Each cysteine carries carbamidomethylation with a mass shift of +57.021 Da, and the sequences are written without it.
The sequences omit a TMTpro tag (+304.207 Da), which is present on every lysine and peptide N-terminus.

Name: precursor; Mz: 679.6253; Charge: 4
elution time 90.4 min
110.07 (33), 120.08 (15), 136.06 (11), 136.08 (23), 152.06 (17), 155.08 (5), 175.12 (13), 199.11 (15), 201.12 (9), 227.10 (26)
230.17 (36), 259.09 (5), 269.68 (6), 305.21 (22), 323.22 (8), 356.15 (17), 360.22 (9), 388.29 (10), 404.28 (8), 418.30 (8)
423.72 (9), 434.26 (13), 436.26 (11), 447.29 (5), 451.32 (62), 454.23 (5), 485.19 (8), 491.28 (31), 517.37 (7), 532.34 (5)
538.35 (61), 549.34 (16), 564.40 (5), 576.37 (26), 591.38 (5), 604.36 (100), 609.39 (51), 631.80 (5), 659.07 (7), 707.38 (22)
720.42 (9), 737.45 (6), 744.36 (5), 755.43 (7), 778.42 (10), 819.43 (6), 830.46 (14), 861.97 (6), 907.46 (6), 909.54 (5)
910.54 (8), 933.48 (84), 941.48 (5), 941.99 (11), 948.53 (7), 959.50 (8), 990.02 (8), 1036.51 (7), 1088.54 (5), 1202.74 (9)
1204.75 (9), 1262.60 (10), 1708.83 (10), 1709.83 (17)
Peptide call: EGLPEEEAPRPQLDLQASK, 99%
Modifications: only the fixed ones; Formula: C106[13C]14H197N27[15N]4O39; Monoisotopic mass: 2714.4736 Da; Precursor mass error: -0.6 ppm; Intensity explained: 62%; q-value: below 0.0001; Protein match: Sodium channel protein type 5 subunit alpha (SCN5A, Q14524); Position in protein: 44-62; Precursor neutral mass: 2714.472 Da
Fragment matches: int PE-CO 199.11, int PE 227.10, int EE 259.09, y2++ 269.68, whole tag 305.21, int PEE 356.15, y4-H2O++ 360.22, b1+ 434.26, y1+ 451.32, int PQLD 454.23, int PEEE 485.19, b2+ 491.28, y2+ 538.35, a3+ 576.37, y3-H2O+ 591.38, b3+ 604.36, y3+ 609.39, int PRPQLD 707.38, y4-NH3+ 720.42, y4+ 737.45, b12++ 819.43, b5+ 830.46, b14++ 933.48, y6-NH3+ 948.53, b6+ 959.50, b15++ 990.02, b7+ 1088.54

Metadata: The origin of the sample is Homo sapiens. The digesting enzyme was trypsin. The instrument in this experiment was Orbitrap Exploris 480; ions were fragmented by HCD.